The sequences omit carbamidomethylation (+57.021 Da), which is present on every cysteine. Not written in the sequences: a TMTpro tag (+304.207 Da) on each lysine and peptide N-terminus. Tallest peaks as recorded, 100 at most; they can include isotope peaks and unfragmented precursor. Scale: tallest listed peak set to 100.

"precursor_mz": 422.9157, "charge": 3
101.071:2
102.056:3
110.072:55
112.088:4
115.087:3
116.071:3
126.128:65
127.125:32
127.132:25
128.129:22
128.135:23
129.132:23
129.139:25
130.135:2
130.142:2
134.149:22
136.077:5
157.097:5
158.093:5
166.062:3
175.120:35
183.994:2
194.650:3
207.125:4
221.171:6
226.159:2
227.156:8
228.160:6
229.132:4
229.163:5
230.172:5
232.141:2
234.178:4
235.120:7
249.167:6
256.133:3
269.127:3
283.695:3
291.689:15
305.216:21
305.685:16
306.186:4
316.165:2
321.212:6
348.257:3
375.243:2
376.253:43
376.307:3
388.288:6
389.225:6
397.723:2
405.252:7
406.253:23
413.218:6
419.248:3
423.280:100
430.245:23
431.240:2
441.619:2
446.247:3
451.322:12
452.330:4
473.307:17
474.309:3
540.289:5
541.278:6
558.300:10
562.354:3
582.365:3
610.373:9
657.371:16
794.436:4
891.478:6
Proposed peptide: APHVQPSAR
Confidence: 0.99
PTMs: only the fixed ones
Elemental formula: C49[13C]7H92N16[15N]2O15
Precursor mass error: +6.9 ppm
Bonds covered: 6 of 8
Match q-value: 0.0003
Taxon: Mus musculus
Precursor neutral mass: 1265.725 Da
Residues the ladder does not order: P6-A8
What each peak is: immonium Q = 101.071; immonium H = 110.072; immonium R-17 = 112.088; reporter = 126.128; reporter = 127.125; reporter = 127.132; reporter = 128.129; reporter = 128.135; reporter = 129.132; reporter = 129.139; reporter = 130.135; reporter = 130.142; reporter = 134.149; y1-17 = 158.093; y1 = 175.120; int(PH-28) = 207.125; y2-17 = 229.132; int(PH) = 235.120; int(PSA) = 256.133; tag ion = 305.216; b3(2+) = 305.685; b3(2+) 13C = 306.186; y3-17 = 316.165; a1 = 348.257; b1 = 376.253; y7(2+) = 397.723; y4-17 = 413.218; b5(2+) = 419.248; y4 = 430.245; y8(2+) = 446.247; b2 = 473.307; b2 13C = 474.309; y5-18 = 540.289; y5-17 = 541.278; y5 = 558.300; a3 = 582.365; b3 = 610.373; y6 = 657.371; y7 = 794.436; y8 = 891.478

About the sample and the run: In terms of species, the sample is from Mus musculus. Recorded for this sample: material: medial prefrontal cortex. Proteins were subjected to digestion with trypsin. Measurements were performed with Orbitrap Fusion Lumos as the instrument.